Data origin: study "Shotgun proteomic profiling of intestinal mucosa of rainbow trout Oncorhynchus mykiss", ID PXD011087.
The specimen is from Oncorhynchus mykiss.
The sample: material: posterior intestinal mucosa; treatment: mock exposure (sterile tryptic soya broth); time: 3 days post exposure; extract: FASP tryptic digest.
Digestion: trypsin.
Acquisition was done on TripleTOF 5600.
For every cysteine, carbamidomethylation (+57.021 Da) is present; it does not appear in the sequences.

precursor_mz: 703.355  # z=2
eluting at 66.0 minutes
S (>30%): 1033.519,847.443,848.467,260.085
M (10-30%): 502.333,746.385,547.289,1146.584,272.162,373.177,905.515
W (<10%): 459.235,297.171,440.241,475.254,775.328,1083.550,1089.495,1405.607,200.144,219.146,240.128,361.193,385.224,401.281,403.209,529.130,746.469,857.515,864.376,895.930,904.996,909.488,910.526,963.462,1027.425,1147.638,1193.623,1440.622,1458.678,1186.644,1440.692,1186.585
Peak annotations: 401.281 (y3+ +LLR); 502.333 (y4+ +T); 746.385 (y6+ +DE); 847.443 (y7+ +T); 1033.519 (y8+ +W); 1146.584 (y9+ +L); 260.085 (b3+ +SGD); 373.177 (b4+ +L); 775.328 (b7+ +WTD)
Candidates:
- SGDLWTDETLLR	0.99
Matched intensity: 51% | Neutral mass: 1404.695 Da | Order taken from the database: S1-D3, L10-R12